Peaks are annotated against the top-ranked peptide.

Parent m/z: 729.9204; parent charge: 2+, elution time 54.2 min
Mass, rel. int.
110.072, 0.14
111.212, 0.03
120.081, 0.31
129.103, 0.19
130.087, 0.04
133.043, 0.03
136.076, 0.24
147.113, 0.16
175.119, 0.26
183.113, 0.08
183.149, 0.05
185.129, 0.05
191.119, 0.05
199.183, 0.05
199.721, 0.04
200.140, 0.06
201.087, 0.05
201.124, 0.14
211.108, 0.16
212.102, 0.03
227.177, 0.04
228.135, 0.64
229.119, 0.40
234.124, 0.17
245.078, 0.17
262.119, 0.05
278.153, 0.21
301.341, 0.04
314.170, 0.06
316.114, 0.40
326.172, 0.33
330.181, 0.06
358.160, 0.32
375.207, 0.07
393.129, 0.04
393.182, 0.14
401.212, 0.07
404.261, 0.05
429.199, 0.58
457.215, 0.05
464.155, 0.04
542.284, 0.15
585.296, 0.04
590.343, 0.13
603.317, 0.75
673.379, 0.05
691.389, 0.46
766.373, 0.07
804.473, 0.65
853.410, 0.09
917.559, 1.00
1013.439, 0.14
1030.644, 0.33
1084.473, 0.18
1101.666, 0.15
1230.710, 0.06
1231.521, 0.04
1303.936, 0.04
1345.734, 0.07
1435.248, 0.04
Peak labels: y1 +R at 175.119; y3 +TK at 404.261; y4 +W at 590.343; y5 +T at 691.389; y6 +I at 804.473; y7 +L at 917.559; y8 +I at 1030.644; y9 +A at 1101.666; y10 +E at 1230.710; y11 +D at 1345.734; y11^2+ at 673.379; b2 +ID at 229.119; b3 +E at 358.160; b4 +A at 429.199; b5 +I at 542.284; b2-H2O at 211.108; a2 at 201.124; int. AI at 185.129; int. EA at 201.087; int. IL at 227.177; int. DE at 245.078; int. EAI at 314.170; int. DEA at 316.114
Peptide call: IDEAILITWTKR
Assignment confidence: near certain, 99%
Monoisotopic mass: 1457.8242 Da | Mass error: +1.4 ppm | Share of listed intensity explained: 54% | Bond coverage: 10 of 11 | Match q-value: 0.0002 | From protein: Hexokinase-1 (HK1, P19367) | Neutral mass: 1457.826 Da
Probable second peptide in the scan: INFAC(cam)SYPLDMK [z=2] - y1 at 147.113; b2 at 228.135; y2 at 278.153; y3 at 393.182; y5 at 603.317; y7 at 853.410; y8 at 1013.439; y9 at 1084.473

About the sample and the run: The biological material was derived from Homo sapiens. Sample conditions: run type: fraction series; material: kidney cortex biopsy, pooled; fraction: gel slice 07. Digest: trypsin. The mass spectrometer was Q Exactive HF.